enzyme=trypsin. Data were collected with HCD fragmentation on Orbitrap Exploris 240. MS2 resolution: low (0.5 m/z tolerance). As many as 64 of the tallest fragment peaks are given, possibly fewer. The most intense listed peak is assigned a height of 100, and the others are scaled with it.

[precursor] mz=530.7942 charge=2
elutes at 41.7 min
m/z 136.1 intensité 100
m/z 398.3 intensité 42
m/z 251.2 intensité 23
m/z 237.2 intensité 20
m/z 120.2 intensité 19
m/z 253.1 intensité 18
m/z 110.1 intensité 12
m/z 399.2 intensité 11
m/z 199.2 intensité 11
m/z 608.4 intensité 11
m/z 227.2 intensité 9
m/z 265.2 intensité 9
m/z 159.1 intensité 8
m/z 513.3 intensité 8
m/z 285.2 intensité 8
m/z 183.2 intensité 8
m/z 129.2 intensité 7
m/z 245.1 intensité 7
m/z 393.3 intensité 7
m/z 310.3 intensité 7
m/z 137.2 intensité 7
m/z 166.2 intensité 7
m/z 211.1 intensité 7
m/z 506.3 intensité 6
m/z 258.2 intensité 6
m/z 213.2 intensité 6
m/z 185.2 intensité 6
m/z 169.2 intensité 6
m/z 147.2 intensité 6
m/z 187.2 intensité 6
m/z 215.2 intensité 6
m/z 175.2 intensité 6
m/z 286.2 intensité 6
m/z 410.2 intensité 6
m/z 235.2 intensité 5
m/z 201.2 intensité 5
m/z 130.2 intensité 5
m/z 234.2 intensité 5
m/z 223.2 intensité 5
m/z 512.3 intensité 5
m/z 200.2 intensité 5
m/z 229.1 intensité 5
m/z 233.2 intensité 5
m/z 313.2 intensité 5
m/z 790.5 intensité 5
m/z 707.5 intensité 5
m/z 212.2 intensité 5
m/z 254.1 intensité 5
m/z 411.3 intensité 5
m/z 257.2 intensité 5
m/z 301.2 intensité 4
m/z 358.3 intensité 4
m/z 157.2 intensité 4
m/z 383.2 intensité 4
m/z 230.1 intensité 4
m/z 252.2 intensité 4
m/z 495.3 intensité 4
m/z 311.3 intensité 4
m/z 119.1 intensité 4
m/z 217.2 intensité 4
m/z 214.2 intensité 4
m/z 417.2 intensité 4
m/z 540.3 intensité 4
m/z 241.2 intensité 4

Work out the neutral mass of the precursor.
The calculation (m/z − 1.00728) × 2 returns 1059.574 Da.

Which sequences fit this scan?
IHFPLVTYA (very strong, 99%)

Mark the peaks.
253.1	y2
251.2	b2
398.3	b3
495.3	b4
608.4	b5
707.5	b6
235.2	y2-H2O
233.2	b2-H2O
790.5	b7-H2O
223.2	a2
110.1	H immonium
120.2	F immonium
136.1	Y immonium
399.2	b3 13C

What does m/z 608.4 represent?
The peak at m/z 608.4 is the ion b5, which here means the first 5 residues (IHFPL), charge 1+.

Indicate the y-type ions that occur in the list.
y2.

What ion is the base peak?
You are looking at Y immonium at m/z 136.1, which corresponds to the immonium ion of tyrosine.